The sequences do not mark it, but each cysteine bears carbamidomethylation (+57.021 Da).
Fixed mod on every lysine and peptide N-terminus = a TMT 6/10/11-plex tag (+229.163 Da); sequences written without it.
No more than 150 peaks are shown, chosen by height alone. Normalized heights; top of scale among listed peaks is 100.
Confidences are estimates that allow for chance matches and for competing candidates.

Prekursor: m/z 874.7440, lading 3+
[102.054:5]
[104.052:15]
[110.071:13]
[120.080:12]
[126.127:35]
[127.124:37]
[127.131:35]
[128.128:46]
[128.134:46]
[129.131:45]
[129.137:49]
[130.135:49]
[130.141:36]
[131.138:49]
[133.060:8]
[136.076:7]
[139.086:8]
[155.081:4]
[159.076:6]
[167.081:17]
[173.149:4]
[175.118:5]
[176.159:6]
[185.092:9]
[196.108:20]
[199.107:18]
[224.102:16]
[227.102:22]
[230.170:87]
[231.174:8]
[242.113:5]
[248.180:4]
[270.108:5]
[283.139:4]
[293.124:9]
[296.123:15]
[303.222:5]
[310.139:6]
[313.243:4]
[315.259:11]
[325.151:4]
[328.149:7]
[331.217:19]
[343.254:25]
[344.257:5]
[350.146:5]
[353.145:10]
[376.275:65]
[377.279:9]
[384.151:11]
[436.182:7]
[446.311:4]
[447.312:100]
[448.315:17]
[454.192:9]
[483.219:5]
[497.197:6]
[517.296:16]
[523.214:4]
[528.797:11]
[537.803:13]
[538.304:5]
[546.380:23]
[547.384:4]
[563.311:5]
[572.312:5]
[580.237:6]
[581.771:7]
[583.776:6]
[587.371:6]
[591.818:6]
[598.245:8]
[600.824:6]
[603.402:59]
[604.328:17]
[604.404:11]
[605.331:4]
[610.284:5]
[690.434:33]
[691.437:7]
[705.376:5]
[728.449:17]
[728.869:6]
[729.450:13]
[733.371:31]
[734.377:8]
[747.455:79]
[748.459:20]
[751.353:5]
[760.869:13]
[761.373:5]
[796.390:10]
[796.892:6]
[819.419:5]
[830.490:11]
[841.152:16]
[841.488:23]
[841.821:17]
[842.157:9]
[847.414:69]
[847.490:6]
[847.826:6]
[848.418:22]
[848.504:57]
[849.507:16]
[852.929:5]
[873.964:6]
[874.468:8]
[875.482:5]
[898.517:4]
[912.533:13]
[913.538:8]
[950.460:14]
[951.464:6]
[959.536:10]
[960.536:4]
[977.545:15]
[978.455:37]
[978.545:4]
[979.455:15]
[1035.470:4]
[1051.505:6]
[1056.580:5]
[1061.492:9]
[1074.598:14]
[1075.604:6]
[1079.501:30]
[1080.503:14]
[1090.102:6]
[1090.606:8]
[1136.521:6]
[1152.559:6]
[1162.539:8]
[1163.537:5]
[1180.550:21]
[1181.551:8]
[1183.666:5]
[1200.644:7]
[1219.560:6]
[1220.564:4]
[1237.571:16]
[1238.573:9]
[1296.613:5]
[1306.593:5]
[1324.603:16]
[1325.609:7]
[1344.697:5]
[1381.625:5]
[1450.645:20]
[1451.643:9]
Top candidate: TWSENMTTGSGS(ph)PETGSGVAK - secure
Modified residues: phosphorylation on S12; Calculated mass: 2621.2086 Da; Error: +0.6 ppm; Share of listed intensity explained: 75%; Cleavages seen: 20 of 20; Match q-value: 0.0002; Source protein: A-kinase anchoring protein 17A (Akap17a, F1MAF2); Location: 599-619; Observed mass: 2621.210 Da
Annotation:
376.275  y1 +K
447.312  y2 +A
546.380  y3 +V
603.402  y4 +G
690.434  y5 +S
747.455  y6 +G
848.504  y7 +T
977.545  y8 +E
1074.598  y9 +P
537.803  y9(2+)
331.217  b1 +T
517.296  b2 +W
604.328  b3 +S
733.371  b4 +E
847.414  b5 +N
978.455  b6 +M
1079.501  b7 +T
1180.550  b8 +T
1237.571  b9 +G
1324.603  b10 +S
1381.625  b11 +G
830.490  y7-H2O
959.536  y8-H2O
528.797  y9-H2O(2+)
572.312  y10-H3PO4(2+)
1200.644  y11-H3PO4
600.824  y11-H3PO4(2+)
1344.697  y13-H3PO4
1061.492  b7-H2O
1162.539  b8-H2O
1219.560  b9-H2O
1306.593  b10-H2O
1450.645  b12-H3PO4
303.222  a1
705.376  a4
819.419  a5
950.460  a6
1051.505  a7
1152.559  a8
1296.613  a10
159.076  internal TG
199.107  internal PE-CO
227.102  internal PE
310.139  internal PET-H2O
328.149  internal PET
102.054  immonium E
104.052  immonium M
230.170  cleaved tag
126.127  tag reporter
127.124  tag reporter
127.131  tag reporter
128.128  tag reporter
128.134  tag reporter
129.131  tag reporter
129.137  tag reporter
130.135  tag reporter
130.141  tag reporter
131.138  tag reporter
231.174  cleaved tag M+1
377.279  y1 M+1
448.315  y2 M+1
538.304  y9(2+) M+1
547.384  y3 M+1
604.404  y4 M+1
605.331  b3 M+1
691.437  y5 M+1
734.377  b4 M+1
748.459  y6 M+1
848.418  b5 M+1
849.507  y7 M+1
951.464  a6 M+1
960.536  y8-H2O M+1
978.545  y8 M+1
979.455  b6 M+1
1075.604  y9 M+1
1080.503  b7 M+1
1163.537  b8-H2O M+1
1181.551  b8 M+1
1220.564  b9-H2O M+1
1238.573  b9 M+1
1325.609  b10 M+1
1451.643  b12-H3PO4 M+1

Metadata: organism=Rattus norvegicus. Experimental condition: strain: INS-1E; material: cell lysate; medium: Krebs-Ringer bicarbonate HEPES buffer; extract: TiO2 phosphopeptide-enriched; multiplexed conditions: high glucose 16.7 mM and low glucose 2.5 mM at 5, 30 and 60 min. The sample was digested using trypsin. These spectra were measured on LTQ Orbitrap Elite.